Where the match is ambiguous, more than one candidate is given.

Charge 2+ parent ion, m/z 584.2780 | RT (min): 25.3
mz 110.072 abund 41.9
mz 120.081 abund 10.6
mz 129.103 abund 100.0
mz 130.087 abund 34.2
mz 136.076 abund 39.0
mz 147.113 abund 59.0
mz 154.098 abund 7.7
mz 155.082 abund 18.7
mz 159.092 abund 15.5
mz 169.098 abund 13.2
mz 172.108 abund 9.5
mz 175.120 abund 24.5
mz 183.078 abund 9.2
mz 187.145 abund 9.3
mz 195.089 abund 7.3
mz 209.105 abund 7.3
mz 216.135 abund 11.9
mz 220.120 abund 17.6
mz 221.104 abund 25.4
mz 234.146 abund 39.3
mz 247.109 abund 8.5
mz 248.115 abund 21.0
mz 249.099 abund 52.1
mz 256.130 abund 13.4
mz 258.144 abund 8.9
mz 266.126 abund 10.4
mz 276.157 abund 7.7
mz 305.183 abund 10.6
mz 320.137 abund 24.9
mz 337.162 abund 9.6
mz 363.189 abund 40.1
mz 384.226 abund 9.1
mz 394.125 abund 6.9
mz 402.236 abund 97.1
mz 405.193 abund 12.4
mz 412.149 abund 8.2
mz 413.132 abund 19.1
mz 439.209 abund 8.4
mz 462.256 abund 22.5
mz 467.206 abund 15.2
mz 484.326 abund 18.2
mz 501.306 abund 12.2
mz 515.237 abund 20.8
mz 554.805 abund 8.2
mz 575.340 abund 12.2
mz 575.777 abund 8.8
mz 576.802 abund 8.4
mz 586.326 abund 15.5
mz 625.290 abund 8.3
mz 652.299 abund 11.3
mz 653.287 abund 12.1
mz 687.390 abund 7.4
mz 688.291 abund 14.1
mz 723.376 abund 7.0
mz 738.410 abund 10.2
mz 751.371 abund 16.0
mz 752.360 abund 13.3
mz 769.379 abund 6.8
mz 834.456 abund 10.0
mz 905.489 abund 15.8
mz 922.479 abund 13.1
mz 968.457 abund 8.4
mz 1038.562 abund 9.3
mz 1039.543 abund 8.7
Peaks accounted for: {"y(1) +K": 147.113, "y(2) +E": 276.157, "y(3) +S": 363.189, "y(4) +V": 462.256, "y(5) +L": 575.340, "y(6) +Y": 738.410, "y(8) +DD": 968.457, "y(1)-18": 129.103, "y(1)-17": 130.087, "y(2)-18": 258.144, "b(2)-17": 183.078, "b(4)-18": 412.149, "b(4)-17": 413.132, "b(6)-18": 688.291, "a(2)": 172.108, "parent-17^2+": 575.777, "internal DDY": 394.125, "immonium Y": 136.076}
Sequence: QADDYLVSEK
Reliability: 99%
Molecular formula: C50H78N12O20; Error: -3.5 ppm; Cleavages seen: 7 of 9; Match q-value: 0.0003; Observed mass: 1166.541 Da; Order taken from the database: Q1-A2

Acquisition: The digest was prepared with trypsin. Peptides were fragmented with HCD.